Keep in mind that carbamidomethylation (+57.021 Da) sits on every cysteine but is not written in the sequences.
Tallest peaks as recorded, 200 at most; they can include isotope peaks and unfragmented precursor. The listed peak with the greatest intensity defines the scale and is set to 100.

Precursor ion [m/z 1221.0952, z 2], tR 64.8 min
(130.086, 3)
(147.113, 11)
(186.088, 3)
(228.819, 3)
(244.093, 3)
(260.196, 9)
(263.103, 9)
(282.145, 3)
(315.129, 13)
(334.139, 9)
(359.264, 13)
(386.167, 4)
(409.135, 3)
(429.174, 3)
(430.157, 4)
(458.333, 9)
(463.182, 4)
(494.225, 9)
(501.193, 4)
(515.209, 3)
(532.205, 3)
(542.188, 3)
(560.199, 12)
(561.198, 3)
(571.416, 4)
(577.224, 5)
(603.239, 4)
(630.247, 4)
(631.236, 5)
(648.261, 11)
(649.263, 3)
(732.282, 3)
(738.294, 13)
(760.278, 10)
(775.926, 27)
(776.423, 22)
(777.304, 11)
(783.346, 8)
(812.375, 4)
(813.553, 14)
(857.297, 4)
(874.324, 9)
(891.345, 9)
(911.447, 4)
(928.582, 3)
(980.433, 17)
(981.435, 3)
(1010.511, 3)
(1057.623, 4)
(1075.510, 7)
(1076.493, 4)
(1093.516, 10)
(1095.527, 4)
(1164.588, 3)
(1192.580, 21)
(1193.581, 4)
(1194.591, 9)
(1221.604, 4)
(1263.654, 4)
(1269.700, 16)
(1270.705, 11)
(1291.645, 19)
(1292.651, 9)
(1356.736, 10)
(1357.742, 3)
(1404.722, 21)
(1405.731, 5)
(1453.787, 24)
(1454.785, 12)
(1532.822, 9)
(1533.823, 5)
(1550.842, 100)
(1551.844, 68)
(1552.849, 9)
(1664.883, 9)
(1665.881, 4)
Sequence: FDAENAENPPSPDEDNKLVVIK (99%)
Molecular formula: C106H165N27O39 | Error: +0.0 ppm | Explained intensity: 73% | Bonds covered: 18 of 21 | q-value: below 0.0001 | From protein: Superoxide dismutase (KK1_023133, A0A151T157) | Location: 163-184 | Measured neutral mass: 2440.176 Da | Order taken from the database: F1-D2, P12-D13, N16-K17
What each peak is:
y1 147.113
y2 260.196
y3 359.264
y4 458.333
y5 571.416
y7 813.553
y8 928.582
y9 1057.623
y11 1269.700
y12 1356.736
y13 1453.787
y14 1550.842
y14²⁺ 775.926
y15 1664.883
b2 263.103
b3 334.139
b4 463.182
b5 577.224
b6 648.261
b7 777.304
b8 891.345
y1-NH3 130.086
y14-H2O 1532.822
b5-NH3 560.199
b6-H2O 630.247
b6-NH3 631.236
b7-NH3 760.278
b8-NH3 874.324
int. NA 186.088
int. EN 244.093
int. PPS 282.145
int. AEN 315.129
int. AENA 386.167
int. NAEN 429.174
int. DAEN 430.157
int. PPSPD 494.225
b5-NH3 M+1 561.198
b6 M+1 649.263
y14²⁺ M+1 776.423
y11 M+1 1270.705
y12 M+1 1357.742
y13 M+1 1454.785
y14-H2O M+1 1533.823
y14 M+1 1551.844
y14 M+2 1552.849
y15 M+1 1665.881

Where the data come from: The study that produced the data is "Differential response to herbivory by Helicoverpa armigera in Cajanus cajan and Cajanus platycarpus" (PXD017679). Sample source (organism): Cajanus cajan. Experimental condition: material: leaf. Digestion was done with trypsin. The spectra were recorded on Q Exactive HF.